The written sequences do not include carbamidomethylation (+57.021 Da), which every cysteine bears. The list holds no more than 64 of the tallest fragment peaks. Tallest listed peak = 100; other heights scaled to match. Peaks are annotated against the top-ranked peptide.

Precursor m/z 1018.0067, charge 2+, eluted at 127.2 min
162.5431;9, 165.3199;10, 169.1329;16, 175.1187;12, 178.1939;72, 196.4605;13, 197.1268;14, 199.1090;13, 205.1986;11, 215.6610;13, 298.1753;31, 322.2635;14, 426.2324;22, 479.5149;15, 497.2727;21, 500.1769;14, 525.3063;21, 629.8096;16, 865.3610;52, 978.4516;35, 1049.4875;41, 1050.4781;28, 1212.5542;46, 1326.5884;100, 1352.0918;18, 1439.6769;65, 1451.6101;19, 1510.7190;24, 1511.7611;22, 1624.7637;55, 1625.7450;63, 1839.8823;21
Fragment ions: y11+ at 1326.5884; y12+ at 1439.6769; y14+ at 1624.7637; y7+ at 865.3610; y10+ at 1212.5542; y9+ at 1049.4875; y8+ at 978.4516; b3+ at 298.1753; y13+ at 1510.7190; PTIN internal at 426.2324; b5+ at 525.3063; PTINA internal at 497.2727; a2+ at 169.1329; b2+ at 197.1268; PT internal at 199.1090; y1+ at 175.1187
Possible peptides:
1) VPTINAINYALGNEMVCR, very strong
Modifications: only the fixed ones; Precursor mass error: -1.9 ppm; Matched intensity: 61%; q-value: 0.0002; Protein match: RPE-retinal G protein-coupled receptor (RGR, P47804); Neutral mass: 2033.999 Da; Specificity: one end was not made by the enzyme

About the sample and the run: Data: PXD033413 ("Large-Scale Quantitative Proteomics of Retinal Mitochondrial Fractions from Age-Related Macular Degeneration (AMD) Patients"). The sample material stems from Homo sapiens. Sample conditions: material: retinal pigment epithelium, organelle-enriched fraction; clinical group: early AMD (Minnesota Grading System stage 2). Protein cleavage by trypsin. Recorded on Orbitrap Fusion Lumos.